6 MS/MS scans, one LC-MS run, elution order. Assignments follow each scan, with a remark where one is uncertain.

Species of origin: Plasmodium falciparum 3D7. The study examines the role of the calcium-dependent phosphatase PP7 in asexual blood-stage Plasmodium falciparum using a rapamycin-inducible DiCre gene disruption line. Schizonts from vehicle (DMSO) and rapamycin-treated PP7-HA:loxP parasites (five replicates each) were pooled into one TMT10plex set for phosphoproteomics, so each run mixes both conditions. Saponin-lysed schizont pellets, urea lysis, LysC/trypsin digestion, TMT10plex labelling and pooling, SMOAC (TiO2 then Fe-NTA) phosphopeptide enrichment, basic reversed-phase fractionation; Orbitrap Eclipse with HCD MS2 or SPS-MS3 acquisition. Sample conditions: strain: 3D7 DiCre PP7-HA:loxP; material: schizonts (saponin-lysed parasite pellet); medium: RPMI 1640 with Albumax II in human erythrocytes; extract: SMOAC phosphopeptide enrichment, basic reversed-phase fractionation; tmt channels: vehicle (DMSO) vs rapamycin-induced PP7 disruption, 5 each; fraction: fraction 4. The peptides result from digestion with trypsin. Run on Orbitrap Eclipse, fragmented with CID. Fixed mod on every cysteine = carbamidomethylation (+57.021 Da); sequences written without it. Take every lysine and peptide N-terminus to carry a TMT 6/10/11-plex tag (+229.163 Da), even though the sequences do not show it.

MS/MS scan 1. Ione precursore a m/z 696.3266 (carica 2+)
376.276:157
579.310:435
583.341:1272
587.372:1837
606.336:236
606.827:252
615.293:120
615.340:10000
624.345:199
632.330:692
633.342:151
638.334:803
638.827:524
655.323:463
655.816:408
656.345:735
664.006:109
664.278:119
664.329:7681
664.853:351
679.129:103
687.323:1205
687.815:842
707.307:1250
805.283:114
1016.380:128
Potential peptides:
- NM[+15.9949]M[+15.9949]S[+79.9663]PNK | very likely
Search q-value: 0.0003 | Protein's organism: Plasmodium falciparum
Assignments: 376.276 y1, 587.372 y3, 664.329 prec-CH4SO++, 687.323 prec-H2O++, 687.815 prec-NH3++, 707.307 b4-H3PO4, 805.283 b4, 1016.380 b6

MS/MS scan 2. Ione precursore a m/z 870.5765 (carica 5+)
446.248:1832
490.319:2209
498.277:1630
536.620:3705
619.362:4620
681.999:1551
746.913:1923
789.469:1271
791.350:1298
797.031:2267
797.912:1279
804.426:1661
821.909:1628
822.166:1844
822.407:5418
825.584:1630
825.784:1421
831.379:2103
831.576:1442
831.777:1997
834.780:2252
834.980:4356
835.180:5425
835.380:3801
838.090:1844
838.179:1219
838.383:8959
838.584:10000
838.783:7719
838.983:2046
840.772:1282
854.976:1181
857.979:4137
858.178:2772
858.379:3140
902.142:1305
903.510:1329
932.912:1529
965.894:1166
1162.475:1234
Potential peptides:
- RNIYDEKDDS[+79.9663]HDDNDDGDNM[+15.9949]ENHM[+15.9949]NGIENK | toss-up
Assignments: 446.248 b5++, 490.319 y2, 498.277 b8+++, 536.620 b9+++, 619.362 y3, 746.913 b8++, 789.469 y5, 804.426 b9++, 903.510 y6

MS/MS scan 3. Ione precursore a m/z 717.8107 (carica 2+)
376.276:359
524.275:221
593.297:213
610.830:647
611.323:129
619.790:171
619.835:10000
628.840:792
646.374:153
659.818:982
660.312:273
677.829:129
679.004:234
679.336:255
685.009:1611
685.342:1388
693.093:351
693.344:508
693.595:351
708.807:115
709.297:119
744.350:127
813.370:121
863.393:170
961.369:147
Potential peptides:
- YMS[+79.9663]S[+79.9663]NSK | toss-up
- YMS[+79.9663]SNS[+79.9663]K | toss-up
Protein's organism: Plasmodium falciparum
Assignments (first sequence): 376.276 y1, 524.275 b2, 593.297 b3-H3PO4, 646.374 y4-H3PO4, 708.807 prec-H2O++, 709.297 prec-NH3++, 744.350 y4, 813.370 y5-H3PO4, 961.369 b6-H3PO4

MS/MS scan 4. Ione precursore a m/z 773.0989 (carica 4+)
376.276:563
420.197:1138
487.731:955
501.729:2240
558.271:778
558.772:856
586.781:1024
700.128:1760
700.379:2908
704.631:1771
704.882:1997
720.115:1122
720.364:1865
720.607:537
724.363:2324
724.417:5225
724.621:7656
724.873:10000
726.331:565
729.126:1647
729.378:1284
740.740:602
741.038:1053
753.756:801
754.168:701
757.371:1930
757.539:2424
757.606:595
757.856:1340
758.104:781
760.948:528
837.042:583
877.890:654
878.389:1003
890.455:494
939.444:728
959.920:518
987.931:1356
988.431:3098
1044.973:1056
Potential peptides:
- EHDNNYLGYDNT[+79.9663]S[+79.9663]GEEEKK | very likely
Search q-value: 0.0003 | Protein's organism: Plasmodium falciparum
Assignments: 376.276 y1, 420.197 b5++, 501.729 b6++, 558.271 b7++, 558.772 b7++ isotope, 586.781 b8++, 877.890 y10++, 878.389 y10++ isotope, 987.931 y12++, 988.431 y12++ isotope

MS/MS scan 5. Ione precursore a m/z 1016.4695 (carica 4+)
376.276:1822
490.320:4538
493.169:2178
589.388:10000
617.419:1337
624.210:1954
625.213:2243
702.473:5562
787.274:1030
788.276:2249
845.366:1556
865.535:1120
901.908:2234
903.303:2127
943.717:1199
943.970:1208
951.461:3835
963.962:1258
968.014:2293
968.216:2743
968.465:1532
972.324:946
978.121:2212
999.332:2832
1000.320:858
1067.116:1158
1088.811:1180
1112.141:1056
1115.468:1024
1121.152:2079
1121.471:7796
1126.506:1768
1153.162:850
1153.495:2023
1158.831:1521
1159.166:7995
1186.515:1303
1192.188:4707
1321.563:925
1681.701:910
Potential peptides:
- S[+79.9663]TEHLRS[+79.9663]NDFIISSYNEEENNTNNYIVNK | toss-up
- ST[+79.9663]EHLRS[+79.9663]NDFIISSYNEEENNTNNYIVNK | long shot
- S[+79.9663]T[+79.9663]EHLRSNDFIISSYNEEENNTNNYIVNK | long shot
Protein's organism: Plasmodium falciparum
Assignments (first sequence): 376.276 y1, 490.320 y2, 589.388 y3, 702.473 y4, 845.366 b11++, 865.535 y5, 901.908 b12++, 1158.831 b26+++

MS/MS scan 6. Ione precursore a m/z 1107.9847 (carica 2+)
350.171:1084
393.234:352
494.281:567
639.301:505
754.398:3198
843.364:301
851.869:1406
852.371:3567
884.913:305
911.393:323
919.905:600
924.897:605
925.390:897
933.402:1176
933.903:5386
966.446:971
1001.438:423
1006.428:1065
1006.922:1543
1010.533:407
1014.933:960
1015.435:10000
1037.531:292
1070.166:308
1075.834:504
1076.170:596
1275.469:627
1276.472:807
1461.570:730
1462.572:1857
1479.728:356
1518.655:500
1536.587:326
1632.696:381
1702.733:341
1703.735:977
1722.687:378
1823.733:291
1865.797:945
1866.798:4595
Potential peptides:
- YTPYPQDT[+79.9663]NQNAYYPA | very likely
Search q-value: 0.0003 | Protein's organism: Plasmodium falciparum
Assignments: 350.171 y3, 393.234 b1, 494.281 b2, 754.398 b4, 1461.570 y12, 1702.733 b12, 1865.797 b13